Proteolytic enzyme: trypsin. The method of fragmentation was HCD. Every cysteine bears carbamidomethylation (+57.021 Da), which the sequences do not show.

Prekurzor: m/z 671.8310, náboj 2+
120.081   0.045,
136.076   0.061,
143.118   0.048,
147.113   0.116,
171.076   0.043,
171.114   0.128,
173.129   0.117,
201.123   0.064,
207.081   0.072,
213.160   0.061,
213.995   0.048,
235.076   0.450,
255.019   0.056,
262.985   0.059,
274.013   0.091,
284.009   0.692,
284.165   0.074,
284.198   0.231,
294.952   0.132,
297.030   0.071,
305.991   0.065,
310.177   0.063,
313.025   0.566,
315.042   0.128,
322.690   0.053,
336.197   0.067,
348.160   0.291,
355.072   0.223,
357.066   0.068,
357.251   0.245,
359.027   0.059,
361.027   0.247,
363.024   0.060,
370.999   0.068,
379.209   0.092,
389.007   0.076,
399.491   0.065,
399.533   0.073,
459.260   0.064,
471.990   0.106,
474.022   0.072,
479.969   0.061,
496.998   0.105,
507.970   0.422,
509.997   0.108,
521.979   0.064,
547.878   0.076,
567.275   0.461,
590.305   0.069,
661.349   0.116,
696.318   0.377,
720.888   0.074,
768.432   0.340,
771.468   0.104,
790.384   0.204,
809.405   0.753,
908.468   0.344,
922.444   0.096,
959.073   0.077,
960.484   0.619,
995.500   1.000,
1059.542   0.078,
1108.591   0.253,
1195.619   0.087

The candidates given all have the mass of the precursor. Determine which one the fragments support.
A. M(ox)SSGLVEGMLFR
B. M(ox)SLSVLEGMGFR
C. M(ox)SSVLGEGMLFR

B
b and y ions that find a matching peak: 3 for A, 10 for B and 4 for C.

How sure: 0.99
Explained peaks: y3+ +GFR 379.21 | y5+ +GM 567.28 | y6+ +E 696.32 | y7+ +L 809.41 | y8+ +V 908.47 | y9+ +S 995.50 | y10+ +L 1108.59 | y11+ +S 1195.62 | b2+ +M(ox)S 235.08 | b3+ +L 348.16 | b2-CH4SO+ 171.08 | a2+ 207.08 | Imm-F 120.08